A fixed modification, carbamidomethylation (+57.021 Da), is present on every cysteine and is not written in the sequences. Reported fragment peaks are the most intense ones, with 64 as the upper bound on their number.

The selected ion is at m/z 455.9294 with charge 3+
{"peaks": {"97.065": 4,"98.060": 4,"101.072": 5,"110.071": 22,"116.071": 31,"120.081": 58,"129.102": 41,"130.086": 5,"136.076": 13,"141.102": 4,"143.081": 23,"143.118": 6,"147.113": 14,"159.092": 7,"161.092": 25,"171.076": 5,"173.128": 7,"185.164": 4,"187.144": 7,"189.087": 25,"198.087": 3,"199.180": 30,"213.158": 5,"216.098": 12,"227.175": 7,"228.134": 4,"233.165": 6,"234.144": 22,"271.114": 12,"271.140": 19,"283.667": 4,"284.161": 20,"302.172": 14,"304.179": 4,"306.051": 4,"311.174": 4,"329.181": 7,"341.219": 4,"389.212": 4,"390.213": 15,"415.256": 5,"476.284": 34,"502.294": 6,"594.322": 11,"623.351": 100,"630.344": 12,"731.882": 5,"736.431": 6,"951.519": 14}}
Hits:
#1 STLINTLFK(gg)SK, probability 99%
Molecular formula: C61H104N16O19
Calculated monoisotopic mass: 1364.7664 Da
Explained intensity: 69%
Bond coverage: 8 of 10
Source protein: Septin-9 (Septin9, Q80UG5)
Residues: 310-320
Organism: Mus musculus
Neutral mass: 1364.766 Da
Order not fixed by the main ion series: S1-T2, N5-T6
Peak identities:
y4 623.351
F immonium 120.081
y1-18 129.102
y3 476.284
internal LI-28 199.180
a2 161.092
b2 189.087
y2 234.144
b3-18 284.161
internal FK(gg) 390.213
b3 302.172
y7 951.519
y1 147.113
b6 630.344
internal NT 216.098
internal INT 329.181
internal LI 227.175
y5 736.431
b2-18 171.076
y1-17 130.086
b4 415.256
internal INT-18 311.174
internal IN 228.134
internal LIN 341.219
internal NT-18 198.087

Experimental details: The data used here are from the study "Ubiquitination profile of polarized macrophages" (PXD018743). Organism: Mus musculus. The sample: material: macrophages; treatment: vehicle (PBS); extract: K-ε-GG ubiquitin remnant peptide enrichment. Enzymatic digestion was performed using trypsin. Setup: Q Exactive, HCD.